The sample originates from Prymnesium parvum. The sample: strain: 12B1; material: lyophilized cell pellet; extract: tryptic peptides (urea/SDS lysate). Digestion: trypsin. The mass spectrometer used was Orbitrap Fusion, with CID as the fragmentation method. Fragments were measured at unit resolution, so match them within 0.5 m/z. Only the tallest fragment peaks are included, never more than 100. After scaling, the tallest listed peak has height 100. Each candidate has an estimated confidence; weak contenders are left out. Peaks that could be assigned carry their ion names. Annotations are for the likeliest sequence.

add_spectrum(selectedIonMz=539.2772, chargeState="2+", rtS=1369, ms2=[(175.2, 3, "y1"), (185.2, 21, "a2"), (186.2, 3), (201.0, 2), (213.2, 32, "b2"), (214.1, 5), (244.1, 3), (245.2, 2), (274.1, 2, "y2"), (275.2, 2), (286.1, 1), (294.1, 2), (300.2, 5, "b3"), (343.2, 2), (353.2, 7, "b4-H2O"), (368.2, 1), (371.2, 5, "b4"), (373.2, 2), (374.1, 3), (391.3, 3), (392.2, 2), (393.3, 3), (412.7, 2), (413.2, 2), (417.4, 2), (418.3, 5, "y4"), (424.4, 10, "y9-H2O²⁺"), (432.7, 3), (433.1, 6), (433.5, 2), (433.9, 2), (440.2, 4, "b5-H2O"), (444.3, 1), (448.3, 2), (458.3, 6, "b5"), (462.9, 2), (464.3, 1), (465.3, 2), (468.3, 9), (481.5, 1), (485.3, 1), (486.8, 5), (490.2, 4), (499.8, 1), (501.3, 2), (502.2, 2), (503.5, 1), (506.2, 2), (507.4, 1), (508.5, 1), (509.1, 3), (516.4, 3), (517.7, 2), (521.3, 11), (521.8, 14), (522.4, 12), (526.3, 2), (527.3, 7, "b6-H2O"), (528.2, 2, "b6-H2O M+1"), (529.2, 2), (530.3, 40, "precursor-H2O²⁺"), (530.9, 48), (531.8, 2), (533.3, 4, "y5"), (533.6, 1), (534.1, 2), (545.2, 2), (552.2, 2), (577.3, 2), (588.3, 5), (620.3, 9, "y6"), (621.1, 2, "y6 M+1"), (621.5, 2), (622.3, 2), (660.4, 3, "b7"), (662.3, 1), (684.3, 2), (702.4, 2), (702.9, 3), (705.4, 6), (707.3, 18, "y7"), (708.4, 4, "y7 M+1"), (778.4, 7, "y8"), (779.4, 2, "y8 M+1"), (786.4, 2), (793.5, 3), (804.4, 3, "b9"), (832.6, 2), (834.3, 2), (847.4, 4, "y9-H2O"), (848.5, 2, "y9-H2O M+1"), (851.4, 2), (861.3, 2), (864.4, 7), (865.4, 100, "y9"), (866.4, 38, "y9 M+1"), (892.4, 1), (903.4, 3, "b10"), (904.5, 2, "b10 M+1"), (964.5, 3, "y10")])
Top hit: IVSASSDGSVR
Certainty: very strong, 99%
Modified residues: none; Monoisotopic mass: 1076.5462 Da; Cleavages seen: 9 of 10; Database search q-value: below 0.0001; Source protein: WD40 repeat-containing protein SMU1 (AB1Y20_014660, A0AB34IC34); Measured neutral mass: 1076.540 Da